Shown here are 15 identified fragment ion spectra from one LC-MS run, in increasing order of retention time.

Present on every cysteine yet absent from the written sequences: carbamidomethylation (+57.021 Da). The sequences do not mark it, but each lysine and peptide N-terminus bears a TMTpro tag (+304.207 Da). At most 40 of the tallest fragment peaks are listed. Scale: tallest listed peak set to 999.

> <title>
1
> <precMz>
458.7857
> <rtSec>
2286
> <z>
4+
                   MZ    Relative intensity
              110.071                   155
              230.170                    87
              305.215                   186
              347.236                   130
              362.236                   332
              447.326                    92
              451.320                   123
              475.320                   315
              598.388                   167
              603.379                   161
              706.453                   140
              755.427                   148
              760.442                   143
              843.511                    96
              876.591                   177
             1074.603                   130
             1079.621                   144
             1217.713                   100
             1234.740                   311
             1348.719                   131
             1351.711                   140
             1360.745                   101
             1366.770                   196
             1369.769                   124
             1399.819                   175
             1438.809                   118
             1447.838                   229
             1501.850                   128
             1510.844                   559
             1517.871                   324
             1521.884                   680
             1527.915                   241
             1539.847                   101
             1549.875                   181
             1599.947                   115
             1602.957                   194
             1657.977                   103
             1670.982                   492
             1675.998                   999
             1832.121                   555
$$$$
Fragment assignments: y1 (451.320), y2 (598.388), b5 (1234.740), b2-NH3 (876.591), b5-NH3 (1217.713), parent (1832.121), cleaved tag (305.215)
ID: KRPEDFK (fairly confident)
Chemical formula: C65[13C]21H141N15[15N]6O21
Calculated monoisotopic mass: 1831.1138 Da
Bond coverage: 2 of 6
From protein: 3-phosphoinositide-dependent protein kinase 1 (Pdpk1, O55173)

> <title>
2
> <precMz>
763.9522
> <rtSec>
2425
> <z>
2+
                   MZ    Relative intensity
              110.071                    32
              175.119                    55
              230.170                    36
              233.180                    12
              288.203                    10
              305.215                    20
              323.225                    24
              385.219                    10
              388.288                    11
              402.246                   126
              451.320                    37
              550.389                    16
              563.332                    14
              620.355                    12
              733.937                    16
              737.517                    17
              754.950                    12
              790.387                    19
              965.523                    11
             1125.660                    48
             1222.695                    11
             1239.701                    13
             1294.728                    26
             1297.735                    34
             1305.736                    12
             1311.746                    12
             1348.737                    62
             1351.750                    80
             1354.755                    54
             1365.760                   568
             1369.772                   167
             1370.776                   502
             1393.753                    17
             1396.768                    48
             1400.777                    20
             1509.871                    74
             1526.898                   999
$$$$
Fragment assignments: y1 (175.119), y2 (288.203), y3 (402.246), y6 (790.387), b1 (737.517), b4 (1125.660), b4(2+) (563.332), b5 (1239.701), b5(2+) (620.355), y3-NH3 (385.219), parent-H2O(2+) (754.950), parent (1526.898), cleaved tag (305.215)
ID: KLCDNLR (fairly confident)
Chemical formula: C53[13C]14H117N15[15N]4O18S
Calculated monoisotopic mass: 1525.8896 Da
Bond coverage: 4 of 6
From protein: Eukaryotic translation initiation factor 3 subunit A (Eif3a, Q1JU68)

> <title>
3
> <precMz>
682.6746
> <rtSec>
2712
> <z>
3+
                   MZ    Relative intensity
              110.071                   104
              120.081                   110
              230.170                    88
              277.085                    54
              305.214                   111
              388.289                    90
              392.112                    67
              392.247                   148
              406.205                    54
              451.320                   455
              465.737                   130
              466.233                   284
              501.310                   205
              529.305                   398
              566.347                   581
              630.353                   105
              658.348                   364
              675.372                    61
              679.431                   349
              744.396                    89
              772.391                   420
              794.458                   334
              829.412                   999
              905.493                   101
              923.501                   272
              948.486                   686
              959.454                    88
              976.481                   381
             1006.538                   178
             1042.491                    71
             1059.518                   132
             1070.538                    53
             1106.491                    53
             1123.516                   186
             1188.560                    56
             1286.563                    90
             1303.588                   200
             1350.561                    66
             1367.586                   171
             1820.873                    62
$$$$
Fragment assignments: y1 (451.320), y2 (566.347), y3 (679.431), y4 (794.458), y5 (923.501), y6 (1070.538), b1 (392.247), b2 (529.305), b3 (658.348), b4 (772.391), b5 (829.412), b6 (976.481), b7 (1123.516), b9 (1367.586), y5-H2O (905.493), y6-CH4SO (1006.538), b5-H2O(2+) (406.205), b6-NH3 (959.454), b7-CH4SO (1059.518), b7-NH3 (1106.491), b8-CH4SO (1188.560), b9-CH4SO (1303.588), b9-NH3 (1350.561), a2 (501.310), a3 (630.353), a4 (744.396), a6 (948.486), M(ox)E internal (277.085), M(ox)ED internal (392.112), Imm-H (110.071), Imm-F (120.081), cleaved tag (305.214)
ID: SHENGFM(ox)EDLDK (confident)
Chemical formula: C75[13C]14H138N18[15N]4O30S
Calculated monoisotopic mass: 2045.0021 Da
Bond coverage: 11 of 11
From protein: Glutamate receptor ionotropic, NMDA 1 (Grin1, P35439)

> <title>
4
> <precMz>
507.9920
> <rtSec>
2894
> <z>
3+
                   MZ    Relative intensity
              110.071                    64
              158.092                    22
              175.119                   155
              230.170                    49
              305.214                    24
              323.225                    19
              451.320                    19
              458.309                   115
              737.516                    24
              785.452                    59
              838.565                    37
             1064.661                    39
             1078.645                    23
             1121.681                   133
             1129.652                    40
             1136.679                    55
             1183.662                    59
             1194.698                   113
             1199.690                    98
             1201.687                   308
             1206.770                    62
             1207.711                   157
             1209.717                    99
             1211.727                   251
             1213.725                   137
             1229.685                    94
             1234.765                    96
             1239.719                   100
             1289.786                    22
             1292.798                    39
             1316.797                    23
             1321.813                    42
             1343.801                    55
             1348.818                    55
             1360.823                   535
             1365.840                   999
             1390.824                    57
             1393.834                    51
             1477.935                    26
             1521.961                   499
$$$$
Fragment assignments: y1 (175.119), y4 (458.309), y7 (785.452), b1 (737.516), b2 (838.565), b4 (1064.661), b5 (1121.681), b6 (1234.765), y1-NH3 (158.092), a6 (1206.770), parent (1521.961), cleaved tag (305.214)
ID: KTPEGLLR (fairly confident)
Chemical formula: C56[13C]14H122N14[15N]4O18
Calculated monoisotopic mass: 1520.9536 Da
Bond coverage: 6 of 7
From protein: Leucine rich adaptor protein 1 (Lurap1, D4A8G3)

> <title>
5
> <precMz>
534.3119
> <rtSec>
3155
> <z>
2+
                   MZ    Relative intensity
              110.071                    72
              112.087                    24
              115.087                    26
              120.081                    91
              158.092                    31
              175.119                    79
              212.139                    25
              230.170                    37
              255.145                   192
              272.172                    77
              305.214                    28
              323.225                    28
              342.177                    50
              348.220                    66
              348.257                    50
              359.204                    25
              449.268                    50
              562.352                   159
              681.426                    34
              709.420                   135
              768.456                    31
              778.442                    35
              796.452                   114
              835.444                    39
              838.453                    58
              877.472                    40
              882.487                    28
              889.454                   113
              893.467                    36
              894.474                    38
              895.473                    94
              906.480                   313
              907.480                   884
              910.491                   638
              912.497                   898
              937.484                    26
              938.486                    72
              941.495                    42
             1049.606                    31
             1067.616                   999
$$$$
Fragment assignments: y1 (175.119), y2 (272.172), y3 (359.204), b2 (449.268), b3 (562.352), b4 (709.420), b5 (796.452), y1-NH3 (158.092), y2-NH3 (255.145), y3-NH3 (342.177), b5-H2O (778.442), a4 (681.426), a5 (768.456), parent (1067.616), Imm-R-NH3 (112.087), Imm-F (120.081), cleaved tag (305.214)
ID: GSLFSPR (confident)
Chemical formula: C42[13C]7H79N11[15N]2O13
Calculated monoisotopic mass: 1066.6096 Da
Bond coverage: 5 of 6

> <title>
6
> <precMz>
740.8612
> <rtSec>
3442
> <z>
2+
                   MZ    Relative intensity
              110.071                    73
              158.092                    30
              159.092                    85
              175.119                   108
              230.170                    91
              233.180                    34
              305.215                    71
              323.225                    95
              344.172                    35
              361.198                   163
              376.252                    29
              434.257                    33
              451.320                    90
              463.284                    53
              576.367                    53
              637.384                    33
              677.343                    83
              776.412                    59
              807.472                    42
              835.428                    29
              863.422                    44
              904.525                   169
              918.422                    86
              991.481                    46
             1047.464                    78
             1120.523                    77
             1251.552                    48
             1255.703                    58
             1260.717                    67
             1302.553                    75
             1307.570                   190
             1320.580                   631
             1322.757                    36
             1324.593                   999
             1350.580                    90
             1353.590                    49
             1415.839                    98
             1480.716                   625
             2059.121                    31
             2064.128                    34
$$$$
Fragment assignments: y1 (175.119), y2 (361.198), y6 (918.422), y7 (1047.464), b1 (434.257), b3 (677.343), b4 (863.422), b5 (991.481), b6 (1120.523), y1-NH3 (158.092), y2-NH3 (344.172), a4 (835.428), parent (1480.716), Imm-W (159.092), cleaved tag (305.215)
ID: EENWQEWR (confident)
Chemical formula: C60[13C]7H94N16[15N]2O20
Calculated monoisotopic mass: 1479.7067 Da
Bond coverage: 7 of 7

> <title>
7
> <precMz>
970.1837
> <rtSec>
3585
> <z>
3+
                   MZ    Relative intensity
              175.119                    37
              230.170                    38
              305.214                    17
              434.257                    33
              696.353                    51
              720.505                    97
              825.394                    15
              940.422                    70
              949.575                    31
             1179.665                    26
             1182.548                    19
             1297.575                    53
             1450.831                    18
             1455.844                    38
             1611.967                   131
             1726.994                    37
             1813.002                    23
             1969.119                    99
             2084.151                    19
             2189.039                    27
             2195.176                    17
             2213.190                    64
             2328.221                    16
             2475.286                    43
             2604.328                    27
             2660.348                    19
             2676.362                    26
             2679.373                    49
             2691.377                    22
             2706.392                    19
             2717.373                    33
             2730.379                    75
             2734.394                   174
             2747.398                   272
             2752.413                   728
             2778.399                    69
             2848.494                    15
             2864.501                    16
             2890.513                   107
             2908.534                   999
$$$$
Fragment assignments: y1 (175.119), y3 (720.505), y5 (949.575), y7 (1179.665), y8 (1611.967), y9 (1726.994), y11 (1969.119), y12 (2084.151), y13 (2213.190), y14 (2328.221), y15 (2475.286), b1 (434.257), b3 (696.353), b4 (825.394), b5 (940.422), b7 (1182.548), b8 (1297.575), b13 (2189.039), y13-H2O (2195.176), b14-NH3 (2604.328), parent (2908.534), cleaved tag (305.214)
ID: EFDEDLEDKTENDKIR (confident)
Chemical formula: C107[13C]21H205N25[15N]6O44
Calculated monoisotopic mass: 2907.5283 Da
Bond coverage: 11 of 15

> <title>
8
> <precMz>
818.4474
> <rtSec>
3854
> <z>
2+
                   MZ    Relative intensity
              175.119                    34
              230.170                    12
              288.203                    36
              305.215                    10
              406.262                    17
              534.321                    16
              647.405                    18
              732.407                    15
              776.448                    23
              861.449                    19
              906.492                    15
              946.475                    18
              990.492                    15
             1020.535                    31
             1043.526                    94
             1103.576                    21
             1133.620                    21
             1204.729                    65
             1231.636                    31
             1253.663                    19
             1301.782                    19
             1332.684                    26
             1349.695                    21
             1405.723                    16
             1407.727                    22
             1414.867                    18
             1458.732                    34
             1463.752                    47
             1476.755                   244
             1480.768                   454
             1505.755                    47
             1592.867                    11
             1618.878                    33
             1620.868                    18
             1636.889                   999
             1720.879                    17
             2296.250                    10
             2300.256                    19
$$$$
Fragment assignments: y1 (175.119), y2 (288.203), b1 (406.262), b2 (534.321), b3 (647.405), b4 (776.448), cleaved tag (305.215)
ID: TQLEENISELR (fairly confident)
Chemical formula: C63[13C]7H119N17[15N]2O25
Calculated monoisotopic mass: 1634.8800 Da
Bond coverage: 6 of 10
From protein: MICOS complex subunit (Apoo, M0R7V3)

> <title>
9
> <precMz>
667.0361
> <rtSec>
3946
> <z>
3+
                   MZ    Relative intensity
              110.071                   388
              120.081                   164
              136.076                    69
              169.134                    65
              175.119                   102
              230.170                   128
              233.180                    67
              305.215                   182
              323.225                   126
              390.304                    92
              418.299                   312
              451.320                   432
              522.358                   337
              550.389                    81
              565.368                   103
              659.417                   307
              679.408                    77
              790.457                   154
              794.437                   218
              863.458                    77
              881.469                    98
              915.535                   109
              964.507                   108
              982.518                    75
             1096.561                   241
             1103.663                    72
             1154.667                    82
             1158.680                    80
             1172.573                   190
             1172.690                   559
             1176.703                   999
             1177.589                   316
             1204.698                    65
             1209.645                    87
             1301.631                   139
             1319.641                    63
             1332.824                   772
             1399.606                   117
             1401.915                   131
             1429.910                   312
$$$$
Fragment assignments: y1 (451.320), y2 (522.358), y3 (659.417), y4 (790.457), b1 (418.299), b2 (565.368), b3 (679.408), b4 (794.437), b5 (881.469), b6 (982.518), b7 (1096.561), b8 (1209.645), b5-H2O (863.458), b6-H2O (964.507), a1 (390.304), Imm-H (110.071), Imm-F (120.081), cleaved tag (305.215)
ID: IFNDSTNIMHAK (confident)
Chemical formula: C76[13C]14H145N19[15N]4O25S
Calculated monoisotopic mass: 1998.0854 Da
Bond coverage: 11 of 11

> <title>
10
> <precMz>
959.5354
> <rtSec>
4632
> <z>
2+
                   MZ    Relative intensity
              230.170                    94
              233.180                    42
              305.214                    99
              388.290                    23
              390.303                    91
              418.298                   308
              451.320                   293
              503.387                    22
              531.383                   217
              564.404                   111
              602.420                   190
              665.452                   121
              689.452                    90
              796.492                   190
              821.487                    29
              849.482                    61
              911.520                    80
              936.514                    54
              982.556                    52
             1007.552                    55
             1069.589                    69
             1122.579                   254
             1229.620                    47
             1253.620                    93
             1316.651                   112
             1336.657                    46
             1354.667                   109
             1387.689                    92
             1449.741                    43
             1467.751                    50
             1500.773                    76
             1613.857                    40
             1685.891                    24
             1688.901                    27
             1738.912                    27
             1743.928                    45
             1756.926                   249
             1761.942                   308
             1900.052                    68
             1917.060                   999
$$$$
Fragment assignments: y1 (451.320), y2 (564.404), y3 (665.452), y4 (796.492), y5 (911.520), y6 (982.556), y7 (1069.589), y8 (1229.620), y9 (1316.651), y10 (1387.689), y11 (1500.773), b1 (418.298), b2 (531.383), b3 (602.420), b4 (689.452), b5 (849.482), b6 (936.514), b7 (1007.552), b8 (1122.579), b9 (1253.620), b10 (1354.667), b11 (1467.751), b10-H2O (1336.657), b11-H2O (1449.741), a1 (390.303), a2 (503.387), a5 (821.487), cleaved tag (305.214)
ID: LLASCSADMTIK (confident)
Chemical formula: C70[13C]14H146N16[15N]4O25S2
Calculated monoisotopic mass: 1917.0561 Da
Bond coverage: 11 of 11
From protein: Platelet-activating factor acetylhydrolase IB subunit alpha (Pafah1b1, P63004)

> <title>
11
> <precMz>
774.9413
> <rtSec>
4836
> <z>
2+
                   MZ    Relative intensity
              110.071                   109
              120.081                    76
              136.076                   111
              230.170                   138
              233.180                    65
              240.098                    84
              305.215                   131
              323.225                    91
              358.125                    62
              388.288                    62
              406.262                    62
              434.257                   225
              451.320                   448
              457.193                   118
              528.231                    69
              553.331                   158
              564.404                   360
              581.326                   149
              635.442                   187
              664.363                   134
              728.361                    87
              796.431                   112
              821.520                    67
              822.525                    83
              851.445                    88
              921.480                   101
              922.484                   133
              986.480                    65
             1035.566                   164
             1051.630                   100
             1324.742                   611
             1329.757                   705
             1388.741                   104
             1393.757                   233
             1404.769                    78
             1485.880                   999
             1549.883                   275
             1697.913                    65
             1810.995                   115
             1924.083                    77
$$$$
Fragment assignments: y1 (451.320), y2 (564.404), y3 (635.442), y4 (821.520), b1 (434.257), b2 (581.326), b3 (728.361), y6-CH4SO (1051.630), b3-CH4SO (664.363), b5-CH4SO (921.480), a1 (406.262), a2 (553.331), Imm-F (120.081), cleaved tag (305.215)
ID: EFM(ox)WALK (confident)
Chemical formula: C61[13C]14H115N11[15N]4O17S
Calculated monoisotopic mass: 1547.8667 Da
Bond coverage: 6 of 6
From protein: Myotrophin (Mtpn, P62775)

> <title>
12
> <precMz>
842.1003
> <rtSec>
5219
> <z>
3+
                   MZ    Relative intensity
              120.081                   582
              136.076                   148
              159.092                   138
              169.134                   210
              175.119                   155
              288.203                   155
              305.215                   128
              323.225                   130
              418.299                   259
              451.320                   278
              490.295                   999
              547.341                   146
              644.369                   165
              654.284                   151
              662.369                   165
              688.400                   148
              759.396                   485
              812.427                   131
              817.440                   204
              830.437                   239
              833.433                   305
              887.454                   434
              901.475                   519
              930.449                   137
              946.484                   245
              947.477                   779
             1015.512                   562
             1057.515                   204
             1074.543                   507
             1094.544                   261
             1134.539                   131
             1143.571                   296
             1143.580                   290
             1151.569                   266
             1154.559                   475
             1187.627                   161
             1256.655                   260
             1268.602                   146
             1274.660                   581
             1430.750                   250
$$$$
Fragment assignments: y1 (175.119), y2 (288.203), y6 (688.400), y7 (817.440), y8 (946.484), y9 (1074.543), y10 (1187.627), y11 (1274.660), y13 (1430.750), b1 (418.299), b2 (547.341), b3 (662.369), b5 (833.433), b6 (947.477), b7 (1094.544), b8 (1151.569), y9-NH3 (1057.515), y11-H2O (1256.655), b6-NH3 (930.449), b8-NH3 (1134.539), Imm-F (120.081), cleaved tag (305.215)
ID: IEDGNNFGVSIQEETVAELR (confident)
Chemical formula: C102[13C]7H175N27[15N]2O39
Calculated monoisotopic mass: 2523.2778 Da
Bond coverage: 15 of 19

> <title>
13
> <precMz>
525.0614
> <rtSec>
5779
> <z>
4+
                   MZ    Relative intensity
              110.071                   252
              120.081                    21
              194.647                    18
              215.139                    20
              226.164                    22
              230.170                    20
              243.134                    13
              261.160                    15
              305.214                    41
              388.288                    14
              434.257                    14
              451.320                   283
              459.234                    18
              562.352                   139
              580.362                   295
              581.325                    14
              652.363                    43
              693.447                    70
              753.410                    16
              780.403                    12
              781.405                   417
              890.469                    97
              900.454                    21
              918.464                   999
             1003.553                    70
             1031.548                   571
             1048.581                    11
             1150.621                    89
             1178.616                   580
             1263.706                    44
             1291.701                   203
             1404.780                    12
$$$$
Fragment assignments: y1 (451.320), y1(2+) (226.164), y2 (580.362), y3 (693.447), b1 (434.257), b2 (581.325), b3 (652.363), b4 (781.405), b5 (918.464), b6 (1031.548), b7 (1178.616), b8 (1291.701), b9 (1404.780), y2-H2O (562.352), b5-H2O (900.454), a4 (753.410), a5 (890.469), a6 (1003.553), a7 (1150.621), a8 (1263.706), LE-CO internal (215.139), LE internal (243.134), IF internal (261.160), Imm-H (110.071), Imm-F (120.081), cleaved tag (305.214)
ID: EFAEHIFLLLEK (confident)
Chemical formula: C88[13C]14H159N17[15N]4O25
Calculated monoisotopic mass: 2096.2167 Da
Bond coverage: 11 of 11
From protein: N-acylneuraminate cytidylyltransferase (Cmas, P69060)

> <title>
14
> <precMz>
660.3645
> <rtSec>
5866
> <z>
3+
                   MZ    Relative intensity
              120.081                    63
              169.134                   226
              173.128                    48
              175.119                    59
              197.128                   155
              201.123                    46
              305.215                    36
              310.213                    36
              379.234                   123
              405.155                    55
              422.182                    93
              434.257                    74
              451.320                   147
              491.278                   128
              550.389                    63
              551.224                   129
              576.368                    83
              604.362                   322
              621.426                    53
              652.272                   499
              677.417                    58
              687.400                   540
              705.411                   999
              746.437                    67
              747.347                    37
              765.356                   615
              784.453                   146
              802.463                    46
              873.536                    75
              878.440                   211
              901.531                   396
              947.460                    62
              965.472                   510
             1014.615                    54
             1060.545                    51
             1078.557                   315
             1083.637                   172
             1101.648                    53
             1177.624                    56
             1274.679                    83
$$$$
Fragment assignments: y1 (175.119), y3 (422.182), y4 (551.224), y5 (652.272), y6 (765.356), y7 (878.440), y8 (965.472), y9 (1078.557), y10 (1177.624), y11 (1274.679), b1 (434.257), b2 (491.278), b3 (604.362), b4 (705.411), b5 (802.463), b6 (901.531), b7 (1014.615), b8 (1101.648), y3-NH3 (405.155), y6-H2O (747.347), y8-H2O (947.460), y9-H2O (1060.545), b4-H2O (687.400), b5-H2O (784.453), b8-H2O (1083.637), a3 (576.368), a4 (677.417), a6 (873.536), PV-CO internal (169.134), LS-CO internal (173.128), PV internal (197.128), LS internal (201.123), PVL internal (310.213), cleaved tag (305.215)
ID: EGLTPVLSLLTECSR (confident)
Chemical formula: C79[13C]7H148N20[15N]2O28S
Calculated monoisotopic mass: 1978.0730 Da
Bond coverage: 13 of 14
From protein: Chaperone Ric-8B (Ric8b, Q80ZG0)

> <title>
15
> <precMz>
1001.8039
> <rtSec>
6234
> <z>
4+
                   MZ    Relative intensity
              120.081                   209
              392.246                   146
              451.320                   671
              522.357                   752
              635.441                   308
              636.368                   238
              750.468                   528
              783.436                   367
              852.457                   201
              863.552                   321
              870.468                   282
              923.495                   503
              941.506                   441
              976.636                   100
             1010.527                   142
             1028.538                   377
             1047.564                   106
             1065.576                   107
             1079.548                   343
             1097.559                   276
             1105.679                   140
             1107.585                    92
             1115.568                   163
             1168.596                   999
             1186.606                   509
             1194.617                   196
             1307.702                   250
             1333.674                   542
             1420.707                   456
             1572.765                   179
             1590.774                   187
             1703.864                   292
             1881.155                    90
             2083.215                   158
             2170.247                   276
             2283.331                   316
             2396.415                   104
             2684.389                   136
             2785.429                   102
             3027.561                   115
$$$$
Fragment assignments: y1 (451.320), y2 (522.357), y3 (635.441), y4 (750.468), y5 (863.552), y6 (976.636), y7 (1105.679), y11 (1881.155), y13 (2083.215), y14 (2170.247), y15 (2283.331), y16 (2396.415), b1 (392.246), b3 (636.368), b4 (783.436), b5 (870.468), b6 (941.506), b7 (1028.538), b8 (1115.568), b9 (1186.606), b10 (1333.674), b11 (1420.707), b5-H2O (852.457), b6-H2O (923.495), b7-H2O (1010.527), b8-H2O (1097.559), b9-H2O (1168.596), b13-H2O (1590.774), b14-H2O (1703.864), Imm-F (120.081)
ID: SPFFSASSAFSSTILSSDKETIEIIDLAK (confident)
Chemical formula: C163[13C]21H294N34[15N]6O57
Calculated monoisotopic mass: 4003.1863 Da
Bond coverage: 22 of 28

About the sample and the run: The sample originates from Rattus norvegicus. Recorded for this sample: material: hippocampus; time: young adult (8 weeks old at start); tmt mix: ethanol gavage and water gavage rats; fraction: 12. Protein cleavage by trypsin. For these measurements the instrument was Q Exactive HF.